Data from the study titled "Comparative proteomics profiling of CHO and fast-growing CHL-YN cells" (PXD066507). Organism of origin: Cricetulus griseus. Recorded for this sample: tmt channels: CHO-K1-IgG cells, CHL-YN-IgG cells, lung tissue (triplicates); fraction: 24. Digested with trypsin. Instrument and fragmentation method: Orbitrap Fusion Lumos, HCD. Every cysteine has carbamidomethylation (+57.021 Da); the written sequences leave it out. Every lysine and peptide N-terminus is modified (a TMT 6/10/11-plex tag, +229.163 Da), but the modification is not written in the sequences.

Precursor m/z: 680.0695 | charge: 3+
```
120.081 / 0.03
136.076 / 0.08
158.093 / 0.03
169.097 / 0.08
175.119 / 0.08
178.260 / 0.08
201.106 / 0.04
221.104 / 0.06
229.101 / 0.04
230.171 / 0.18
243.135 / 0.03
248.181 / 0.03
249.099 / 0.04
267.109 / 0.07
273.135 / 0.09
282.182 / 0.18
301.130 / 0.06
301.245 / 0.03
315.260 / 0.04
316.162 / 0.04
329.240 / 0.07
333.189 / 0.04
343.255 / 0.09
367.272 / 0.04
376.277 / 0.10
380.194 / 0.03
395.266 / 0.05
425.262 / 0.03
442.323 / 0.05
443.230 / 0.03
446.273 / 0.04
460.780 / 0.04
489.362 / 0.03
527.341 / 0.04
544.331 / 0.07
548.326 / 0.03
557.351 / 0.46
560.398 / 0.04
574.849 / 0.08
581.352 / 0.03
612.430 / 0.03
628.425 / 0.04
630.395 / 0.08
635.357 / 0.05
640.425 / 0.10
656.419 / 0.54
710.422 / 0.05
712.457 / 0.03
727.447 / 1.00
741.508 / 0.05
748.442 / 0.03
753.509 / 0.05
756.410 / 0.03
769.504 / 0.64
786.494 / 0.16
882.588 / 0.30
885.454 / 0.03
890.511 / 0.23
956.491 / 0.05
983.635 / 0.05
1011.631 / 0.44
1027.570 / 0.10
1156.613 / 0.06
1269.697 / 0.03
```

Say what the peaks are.
m/z 136.08: immonium Y
m/z 158.09: y1-NH3
m/z 169.10: int(PA)
m/z 175.12: y1
m/z 230.17: intact tag
m/z 243.14: int(LE)
m/z 249.10: int(EH-H2O)
m/z 267.11: int(EH)
m/z 273.14: int(HY-CO)
m/z 282.18: int(PAL)
m/z 301.13: int(HY)
m/z 301.25: a1
m/z 316.16: y3-NH3
m/z 329.24: b1
m/z 333.19: y3
m/z 380.19: int(LEH)
m/z 395.27: int(PALI)
m/z 442.32: b2
m/z 446.27: y4
m/z 557.35: b3
m/z 574.85: b8²⁺
m/z 628.43: a4
m/z 630.40: y6
m/z 635.36: y11²⁺
m/z 656.42: b4
m/z 710.42: y7-NH3
m/z 727.45: y7
m/z 741.51: a5
m/z 769.50: b5
m/z 882.59: b6
m/z 890.51: y8
m/z 983.64: a7
m/z 1011.63: b7
m/z 1027.57: y9
m/z 1156.61: y10
m/z 1269.70: y11

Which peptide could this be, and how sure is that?
VLDVLLEHYPALITGR - 0.99

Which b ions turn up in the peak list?
b1, b2, b3, b4, b5, b6, b7 and b8.

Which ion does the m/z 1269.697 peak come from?
The ion at m/z 1269.697 is y11, corresponding to the last 11 residues (LEHYPALITGR), charge 1+.

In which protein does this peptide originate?
Testis expressed gene 10 (Tex10, A0A3L7I311), residues 163 to 178; number of other genes with the same peptide: 1.